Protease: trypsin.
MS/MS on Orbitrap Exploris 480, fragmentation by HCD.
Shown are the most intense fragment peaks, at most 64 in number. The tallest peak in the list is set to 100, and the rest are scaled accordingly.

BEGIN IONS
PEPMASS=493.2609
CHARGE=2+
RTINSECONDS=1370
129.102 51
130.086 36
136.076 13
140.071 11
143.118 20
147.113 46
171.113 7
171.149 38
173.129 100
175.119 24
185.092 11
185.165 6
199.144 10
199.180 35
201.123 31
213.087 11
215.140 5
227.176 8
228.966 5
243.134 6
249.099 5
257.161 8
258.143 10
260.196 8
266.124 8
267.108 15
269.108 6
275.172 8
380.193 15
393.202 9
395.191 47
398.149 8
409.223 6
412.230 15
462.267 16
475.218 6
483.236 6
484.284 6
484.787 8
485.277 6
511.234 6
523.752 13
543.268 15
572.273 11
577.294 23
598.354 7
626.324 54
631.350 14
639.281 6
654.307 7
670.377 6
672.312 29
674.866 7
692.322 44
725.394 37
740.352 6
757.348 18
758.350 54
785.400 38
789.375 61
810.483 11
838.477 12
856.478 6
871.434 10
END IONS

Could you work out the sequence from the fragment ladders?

With m/z 493.2609 and charge 2+, the precursor has a neutral mass of 984.507 Da.

y series, C-terminal end first, starting from the mass of water plus a proton (19.018):
y1 147.113: +128.095 = K
y2 275.172: +128.059 = Q
y3 412.230: +137.058 = H
y4 543.268: +131.038 = M
y5 672.312: +129.044 = E
y6 785.400: +113.088 = L/I
Delta mass, final y ion to intact peptide (MH+): 200.11 = a gap that may be L/I + S, or T + V (this step gives no order)

So far the sequence reads (200.11 Da)LEMHQK, with masses in place of the unread parts. Read L as L or I.

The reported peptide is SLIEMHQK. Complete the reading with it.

200.11 Da is SL, whose residues add up to 200.116.
Peptide mass: 984.506 Da (calculated).

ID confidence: 99%
Ion assignments: {"y1 +K": 147.113, "y2 +Q": 275.172, "y3 +H": 412.230, "y4 +M": 543.268, "y5 +E": 672.312, "y6 +I": 785.400, "y6(2+)": 393.202, "b2 +SL": 201.123, "y1-H2O": 129.102, "y1-NH3": 130.086, "y2-H2O": 257.161, "y2-NH3": 258.143, "y5-H2O": 654.307, "a2": 173.129, "internal-EMH": 398.149, "internal-IEMH": 511.234}